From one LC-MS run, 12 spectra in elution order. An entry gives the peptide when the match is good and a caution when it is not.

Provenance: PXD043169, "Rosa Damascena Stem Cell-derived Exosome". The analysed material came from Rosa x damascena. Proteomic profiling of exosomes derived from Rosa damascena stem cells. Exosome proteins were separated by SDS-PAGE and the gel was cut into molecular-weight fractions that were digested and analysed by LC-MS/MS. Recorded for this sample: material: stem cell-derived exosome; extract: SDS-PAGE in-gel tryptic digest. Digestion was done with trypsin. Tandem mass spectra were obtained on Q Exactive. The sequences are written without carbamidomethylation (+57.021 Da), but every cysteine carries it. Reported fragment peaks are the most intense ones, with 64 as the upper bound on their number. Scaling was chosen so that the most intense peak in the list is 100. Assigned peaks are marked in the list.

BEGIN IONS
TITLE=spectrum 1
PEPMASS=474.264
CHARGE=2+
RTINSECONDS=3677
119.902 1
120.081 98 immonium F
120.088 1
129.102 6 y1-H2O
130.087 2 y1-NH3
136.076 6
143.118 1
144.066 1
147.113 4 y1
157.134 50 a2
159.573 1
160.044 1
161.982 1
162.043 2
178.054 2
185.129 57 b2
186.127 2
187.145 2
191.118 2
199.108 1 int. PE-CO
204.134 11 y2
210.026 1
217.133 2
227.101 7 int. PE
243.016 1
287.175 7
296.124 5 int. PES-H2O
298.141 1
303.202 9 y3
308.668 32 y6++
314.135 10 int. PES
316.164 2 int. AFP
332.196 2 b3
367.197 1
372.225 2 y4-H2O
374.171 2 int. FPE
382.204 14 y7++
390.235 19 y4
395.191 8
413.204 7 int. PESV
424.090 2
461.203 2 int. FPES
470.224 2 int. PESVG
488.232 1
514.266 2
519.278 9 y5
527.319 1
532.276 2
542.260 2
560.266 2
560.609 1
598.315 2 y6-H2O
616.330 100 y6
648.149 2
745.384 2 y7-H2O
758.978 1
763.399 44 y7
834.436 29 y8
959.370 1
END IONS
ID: IAFPESVGK
How sure: 0.65
Also possible: LAFPESVGK - 0.35
The I/L forms fit the peaks equally well.

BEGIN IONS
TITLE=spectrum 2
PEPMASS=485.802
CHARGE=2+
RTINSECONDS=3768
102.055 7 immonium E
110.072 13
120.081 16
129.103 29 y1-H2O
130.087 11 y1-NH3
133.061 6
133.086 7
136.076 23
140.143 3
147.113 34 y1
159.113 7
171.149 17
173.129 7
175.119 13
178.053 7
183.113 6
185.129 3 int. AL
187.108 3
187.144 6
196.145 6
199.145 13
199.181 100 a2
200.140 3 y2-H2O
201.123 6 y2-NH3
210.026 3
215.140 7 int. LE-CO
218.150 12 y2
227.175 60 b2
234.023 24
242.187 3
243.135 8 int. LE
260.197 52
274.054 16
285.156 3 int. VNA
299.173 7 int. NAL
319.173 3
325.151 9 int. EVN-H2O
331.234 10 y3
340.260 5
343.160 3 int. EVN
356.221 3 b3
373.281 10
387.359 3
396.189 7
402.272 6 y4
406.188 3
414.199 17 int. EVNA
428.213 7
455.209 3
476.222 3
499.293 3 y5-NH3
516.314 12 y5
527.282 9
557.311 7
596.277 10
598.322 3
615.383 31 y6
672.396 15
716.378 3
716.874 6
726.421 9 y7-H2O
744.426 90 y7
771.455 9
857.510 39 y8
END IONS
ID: ILEVNALAK
How sure: 0.99

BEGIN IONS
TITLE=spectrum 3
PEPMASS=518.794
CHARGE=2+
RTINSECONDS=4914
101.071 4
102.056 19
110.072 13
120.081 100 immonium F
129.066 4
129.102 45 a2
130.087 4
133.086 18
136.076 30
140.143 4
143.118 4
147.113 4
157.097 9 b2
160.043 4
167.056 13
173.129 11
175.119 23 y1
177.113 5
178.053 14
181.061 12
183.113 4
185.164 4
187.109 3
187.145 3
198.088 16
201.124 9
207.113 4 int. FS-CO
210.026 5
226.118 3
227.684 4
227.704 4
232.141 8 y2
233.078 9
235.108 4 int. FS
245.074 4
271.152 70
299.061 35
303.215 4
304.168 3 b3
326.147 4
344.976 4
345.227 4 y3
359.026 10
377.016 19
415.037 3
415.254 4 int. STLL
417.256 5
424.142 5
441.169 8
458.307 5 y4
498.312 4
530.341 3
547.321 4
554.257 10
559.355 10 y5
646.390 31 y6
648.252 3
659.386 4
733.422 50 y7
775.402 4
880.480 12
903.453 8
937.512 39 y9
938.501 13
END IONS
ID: VGFSSTLLGR
How sure: 0.99

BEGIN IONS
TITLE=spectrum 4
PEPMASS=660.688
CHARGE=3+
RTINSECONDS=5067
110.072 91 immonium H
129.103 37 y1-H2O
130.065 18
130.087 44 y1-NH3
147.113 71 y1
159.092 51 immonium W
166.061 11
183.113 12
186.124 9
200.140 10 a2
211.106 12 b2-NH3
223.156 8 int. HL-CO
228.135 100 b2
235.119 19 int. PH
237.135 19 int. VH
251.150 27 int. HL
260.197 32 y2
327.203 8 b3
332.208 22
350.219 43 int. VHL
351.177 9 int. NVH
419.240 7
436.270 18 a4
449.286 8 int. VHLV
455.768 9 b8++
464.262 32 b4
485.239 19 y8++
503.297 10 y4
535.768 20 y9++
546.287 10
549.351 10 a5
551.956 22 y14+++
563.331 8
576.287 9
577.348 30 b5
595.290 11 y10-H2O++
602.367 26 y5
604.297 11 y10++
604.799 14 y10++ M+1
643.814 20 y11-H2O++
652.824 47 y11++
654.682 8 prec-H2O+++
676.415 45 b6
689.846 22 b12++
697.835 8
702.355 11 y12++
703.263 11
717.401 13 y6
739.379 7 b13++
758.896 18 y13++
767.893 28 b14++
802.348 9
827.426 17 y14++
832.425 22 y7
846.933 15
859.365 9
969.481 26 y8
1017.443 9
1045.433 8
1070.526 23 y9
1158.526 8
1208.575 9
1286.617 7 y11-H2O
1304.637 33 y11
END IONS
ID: LNVHLVPHTHDDVGWLK
How sure: 0.99

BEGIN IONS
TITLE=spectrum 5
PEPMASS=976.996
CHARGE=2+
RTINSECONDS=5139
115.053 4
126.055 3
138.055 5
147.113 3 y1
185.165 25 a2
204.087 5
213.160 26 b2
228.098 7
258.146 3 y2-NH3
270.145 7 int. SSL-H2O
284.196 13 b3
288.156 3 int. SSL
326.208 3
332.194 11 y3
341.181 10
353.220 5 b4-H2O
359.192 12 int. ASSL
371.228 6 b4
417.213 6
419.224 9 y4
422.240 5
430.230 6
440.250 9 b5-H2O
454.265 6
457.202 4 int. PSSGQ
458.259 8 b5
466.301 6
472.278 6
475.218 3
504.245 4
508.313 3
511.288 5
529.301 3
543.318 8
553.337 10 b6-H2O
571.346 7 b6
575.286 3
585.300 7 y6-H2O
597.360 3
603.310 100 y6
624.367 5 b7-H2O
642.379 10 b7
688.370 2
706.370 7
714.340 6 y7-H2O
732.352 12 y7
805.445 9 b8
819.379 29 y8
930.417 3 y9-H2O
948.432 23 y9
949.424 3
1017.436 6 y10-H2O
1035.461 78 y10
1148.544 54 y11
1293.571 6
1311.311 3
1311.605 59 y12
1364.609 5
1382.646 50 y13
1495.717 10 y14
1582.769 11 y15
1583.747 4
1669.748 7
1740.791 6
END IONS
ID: LVASSLAYLSESEPSSGQK
How sure: 0.99

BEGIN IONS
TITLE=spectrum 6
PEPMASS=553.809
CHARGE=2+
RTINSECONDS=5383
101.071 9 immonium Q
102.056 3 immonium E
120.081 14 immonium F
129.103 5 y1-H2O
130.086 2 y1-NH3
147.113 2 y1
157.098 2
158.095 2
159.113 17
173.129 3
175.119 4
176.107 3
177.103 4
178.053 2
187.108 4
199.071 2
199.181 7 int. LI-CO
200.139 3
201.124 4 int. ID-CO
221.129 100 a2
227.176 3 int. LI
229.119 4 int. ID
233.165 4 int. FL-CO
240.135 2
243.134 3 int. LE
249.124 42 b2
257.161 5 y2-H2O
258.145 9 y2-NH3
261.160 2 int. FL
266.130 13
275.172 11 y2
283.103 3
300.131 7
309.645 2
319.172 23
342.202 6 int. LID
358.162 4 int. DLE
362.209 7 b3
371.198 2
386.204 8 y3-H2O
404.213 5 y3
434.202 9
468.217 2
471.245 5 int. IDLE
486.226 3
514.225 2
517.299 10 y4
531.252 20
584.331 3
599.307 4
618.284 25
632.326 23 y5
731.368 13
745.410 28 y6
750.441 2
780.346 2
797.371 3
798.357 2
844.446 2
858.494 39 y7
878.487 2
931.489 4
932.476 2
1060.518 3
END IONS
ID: TFLIDLEQK
How sure: 0.99
Likely co-fragmented peptide: SVNGQIESLISPDGSR/3 at m/z 553.62, with 175.119 = y1; 187.108 = b2; 319.172 = y3; 434.202 = y4; 531.252 = y5; 618.284 = y6; 731.368 = y7; 931.489 = y9

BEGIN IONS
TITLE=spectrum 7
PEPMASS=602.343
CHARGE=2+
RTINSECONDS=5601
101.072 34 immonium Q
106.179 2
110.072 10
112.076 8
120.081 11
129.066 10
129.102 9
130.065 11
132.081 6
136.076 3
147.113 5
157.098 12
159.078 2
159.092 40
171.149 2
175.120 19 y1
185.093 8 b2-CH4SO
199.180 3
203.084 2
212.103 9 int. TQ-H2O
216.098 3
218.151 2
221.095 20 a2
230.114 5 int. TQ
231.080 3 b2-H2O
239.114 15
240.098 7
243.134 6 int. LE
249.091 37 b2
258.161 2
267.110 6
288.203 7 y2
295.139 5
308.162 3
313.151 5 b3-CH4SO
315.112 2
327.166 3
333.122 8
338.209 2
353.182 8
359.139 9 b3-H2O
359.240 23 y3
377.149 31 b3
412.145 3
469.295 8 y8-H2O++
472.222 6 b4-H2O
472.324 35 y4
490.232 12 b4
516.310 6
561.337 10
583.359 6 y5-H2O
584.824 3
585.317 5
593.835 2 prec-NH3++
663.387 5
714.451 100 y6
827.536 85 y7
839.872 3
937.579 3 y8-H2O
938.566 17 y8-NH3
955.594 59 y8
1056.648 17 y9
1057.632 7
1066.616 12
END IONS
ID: M(+15.99)TQLLELALR
How sure: 0.99

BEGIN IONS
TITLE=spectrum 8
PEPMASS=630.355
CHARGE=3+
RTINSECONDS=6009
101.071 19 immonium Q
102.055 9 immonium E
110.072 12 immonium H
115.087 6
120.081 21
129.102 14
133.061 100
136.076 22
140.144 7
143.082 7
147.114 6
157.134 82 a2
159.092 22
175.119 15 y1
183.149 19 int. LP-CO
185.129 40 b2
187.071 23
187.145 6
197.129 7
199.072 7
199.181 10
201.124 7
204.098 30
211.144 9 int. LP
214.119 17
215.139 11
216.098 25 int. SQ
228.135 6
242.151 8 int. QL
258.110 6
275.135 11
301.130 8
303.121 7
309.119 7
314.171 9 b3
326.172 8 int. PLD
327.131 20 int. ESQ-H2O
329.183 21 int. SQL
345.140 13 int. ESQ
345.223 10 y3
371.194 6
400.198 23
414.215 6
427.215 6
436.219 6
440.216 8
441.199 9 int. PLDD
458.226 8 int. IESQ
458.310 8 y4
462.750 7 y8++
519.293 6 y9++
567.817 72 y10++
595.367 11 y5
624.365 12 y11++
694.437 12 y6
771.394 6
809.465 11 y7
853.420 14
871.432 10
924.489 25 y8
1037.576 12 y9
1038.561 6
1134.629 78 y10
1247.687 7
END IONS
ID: AIESQLLPLDDVHLGLR
How sure: 0.99

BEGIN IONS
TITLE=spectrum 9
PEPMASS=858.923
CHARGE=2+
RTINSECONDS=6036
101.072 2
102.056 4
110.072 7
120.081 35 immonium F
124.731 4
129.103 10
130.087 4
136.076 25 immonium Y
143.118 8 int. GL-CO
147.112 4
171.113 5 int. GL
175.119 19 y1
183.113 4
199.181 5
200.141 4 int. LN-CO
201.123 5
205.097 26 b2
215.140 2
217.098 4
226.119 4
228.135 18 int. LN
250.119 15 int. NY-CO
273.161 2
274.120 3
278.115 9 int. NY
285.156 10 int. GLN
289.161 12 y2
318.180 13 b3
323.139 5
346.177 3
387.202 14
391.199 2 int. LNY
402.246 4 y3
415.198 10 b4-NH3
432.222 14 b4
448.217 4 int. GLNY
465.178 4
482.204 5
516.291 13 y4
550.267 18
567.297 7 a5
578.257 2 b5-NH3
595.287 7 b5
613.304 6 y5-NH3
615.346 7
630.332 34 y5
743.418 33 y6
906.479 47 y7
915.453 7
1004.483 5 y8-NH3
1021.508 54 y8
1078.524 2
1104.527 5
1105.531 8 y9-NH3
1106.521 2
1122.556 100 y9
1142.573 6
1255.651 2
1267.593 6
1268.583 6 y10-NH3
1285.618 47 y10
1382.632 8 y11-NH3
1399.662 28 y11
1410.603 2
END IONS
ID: FGLNYTDYLNNLNR
How sure: 0.99

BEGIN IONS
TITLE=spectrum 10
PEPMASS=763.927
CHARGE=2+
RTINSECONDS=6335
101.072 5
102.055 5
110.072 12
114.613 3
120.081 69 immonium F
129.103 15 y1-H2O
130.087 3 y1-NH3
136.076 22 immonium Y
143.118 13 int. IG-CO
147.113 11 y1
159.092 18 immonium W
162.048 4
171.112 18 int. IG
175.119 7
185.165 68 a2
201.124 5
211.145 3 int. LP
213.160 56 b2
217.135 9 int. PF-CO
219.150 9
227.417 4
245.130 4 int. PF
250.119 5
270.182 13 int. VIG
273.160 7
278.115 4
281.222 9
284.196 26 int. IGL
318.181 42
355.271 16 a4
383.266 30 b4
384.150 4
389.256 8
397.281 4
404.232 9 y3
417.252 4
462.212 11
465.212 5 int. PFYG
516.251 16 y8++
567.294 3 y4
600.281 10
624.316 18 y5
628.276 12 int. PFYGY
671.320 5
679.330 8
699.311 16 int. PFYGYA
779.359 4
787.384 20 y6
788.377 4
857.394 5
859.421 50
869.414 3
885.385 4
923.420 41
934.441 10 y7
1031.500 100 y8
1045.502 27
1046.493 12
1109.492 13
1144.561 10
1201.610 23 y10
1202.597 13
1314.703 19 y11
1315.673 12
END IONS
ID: IVIGLPFYGYAWK
How sure: 0.99

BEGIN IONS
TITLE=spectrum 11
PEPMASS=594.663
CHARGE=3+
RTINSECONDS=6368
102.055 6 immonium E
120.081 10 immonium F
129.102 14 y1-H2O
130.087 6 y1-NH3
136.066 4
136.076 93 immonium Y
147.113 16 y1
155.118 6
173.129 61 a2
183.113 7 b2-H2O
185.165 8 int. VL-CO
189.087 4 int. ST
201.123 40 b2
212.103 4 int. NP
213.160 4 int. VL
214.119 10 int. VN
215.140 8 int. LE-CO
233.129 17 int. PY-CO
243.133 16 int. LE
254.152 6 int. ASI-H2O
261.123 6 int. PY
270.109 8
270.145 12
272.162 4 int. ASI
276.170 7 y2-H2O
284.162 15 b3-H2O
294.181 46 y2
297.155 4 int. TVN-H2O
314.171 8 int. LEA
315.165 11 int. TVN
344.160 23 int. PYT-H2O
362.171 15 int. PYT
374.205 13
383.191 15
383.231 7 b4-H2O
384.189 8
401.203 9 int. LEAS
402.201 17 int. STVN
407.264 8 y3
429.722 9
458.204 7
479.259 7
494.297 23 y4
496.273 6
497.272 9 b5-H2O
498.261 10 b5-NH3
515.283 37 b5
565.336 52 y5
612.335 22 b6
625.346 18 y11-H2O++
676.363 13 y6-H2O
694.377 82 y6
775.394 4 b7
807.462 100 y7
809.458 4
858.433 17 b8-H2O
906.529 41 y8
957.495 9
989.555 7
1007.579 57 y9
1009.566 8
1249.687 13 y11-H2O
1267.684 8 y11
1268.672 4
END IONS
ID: ISTVNPYTVLEASIFK
How sure: 0.99

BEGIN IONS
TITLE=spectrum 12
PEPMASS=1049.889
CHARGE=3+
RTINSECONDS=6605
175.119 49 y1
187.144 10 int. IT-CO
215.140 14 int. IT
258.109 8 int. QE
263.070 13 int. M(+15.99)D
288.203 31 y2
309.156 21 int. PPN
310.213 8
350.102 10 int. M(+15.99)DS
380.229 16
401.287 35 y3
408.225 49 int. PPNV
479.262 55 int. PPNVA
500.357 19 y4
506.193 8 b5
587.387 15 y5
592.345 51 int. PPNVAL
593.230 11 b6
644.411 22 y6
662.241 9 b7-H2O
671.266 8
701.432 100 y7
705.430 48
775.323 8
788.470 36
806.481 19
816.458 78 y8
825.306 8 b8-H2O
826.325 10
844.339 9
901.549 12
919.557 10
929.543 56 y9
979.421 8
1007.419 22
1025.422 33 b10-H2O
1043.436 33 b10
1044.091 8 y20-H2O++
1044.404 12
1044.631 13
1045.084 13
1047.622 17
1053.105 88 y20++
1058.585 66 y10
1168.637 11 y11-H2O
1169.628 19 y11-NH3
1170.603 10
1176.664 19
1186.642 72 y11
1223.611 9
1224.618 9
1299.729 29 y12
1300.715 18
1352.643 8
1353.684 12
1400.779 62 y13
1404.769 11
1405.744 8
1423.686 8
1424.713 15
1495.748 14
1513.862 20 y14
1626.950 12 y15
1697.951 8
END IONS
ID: GSVM(+15.99)DSSYSLPPNVALITLQELDGGSVLLR
How sure: 0.90